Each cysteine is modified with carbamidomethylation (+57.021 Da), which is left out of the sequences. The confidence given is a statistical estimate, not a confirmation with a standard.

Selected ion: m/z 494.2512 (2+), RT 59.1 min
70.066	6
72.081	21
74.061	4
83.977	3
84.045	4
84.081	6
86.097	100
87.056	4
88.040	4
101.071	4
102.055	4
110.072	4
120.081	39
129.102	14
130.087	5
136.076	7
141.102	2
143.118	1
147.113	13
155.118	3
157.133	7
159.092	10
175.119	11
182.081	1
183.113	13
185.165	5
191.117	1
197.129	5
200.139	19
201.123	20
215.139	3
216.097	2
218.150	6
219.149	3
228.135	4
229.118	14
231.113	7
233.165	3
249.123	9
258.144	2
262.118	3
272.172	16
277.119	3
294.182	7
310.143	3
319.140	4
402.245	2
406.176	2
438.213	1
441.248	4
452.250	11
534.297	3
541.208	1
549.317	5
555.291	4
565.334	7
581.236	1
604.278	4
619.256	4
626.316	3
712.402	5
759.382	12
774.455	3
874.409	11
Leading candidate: LDGFNFFK
Estimated probability: 0.99
Modifications: none; Elemental formula: C49H66N10O12; Calculated monoisotopic mass: 986.4862 Da; Precursor error: +1.7 ppm; Share of listed intensity explained: 52%; Cleavages seen: 6 of 7; Precursor neutral mass: 986.488 Da
Matched peaks: 84.08 -> K-NH3 immonium, 86.10 -> L/I immonium, 87.06 -> N immonium, 88.04 -> D immonium, 120.08 -> F immonium, 129.10 -> y(1)-H2O, 130.09 -> y(1)-NH3, 147.11 -> y(1), 201.12 -> a(2), 229.12 -> b(2), 258.14 -> a(3), 262.12 -> internal FN, 294.18 -> y(2), 319.14 -> internal GFN, 441.25 -> y(3), 555.29 -> y(4), 759.38 -> y(6), 874.41 -> y(7)

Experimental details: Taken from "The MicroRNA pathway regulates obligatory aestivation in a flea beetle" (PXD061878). Organism of origin: Psylliodes chrysocephalus. The sample: material: whole body, adult females (pool of 4). Digestion protease: trypsin. Fragmentation was carried out by HCD, with Q Exactive as the instrument.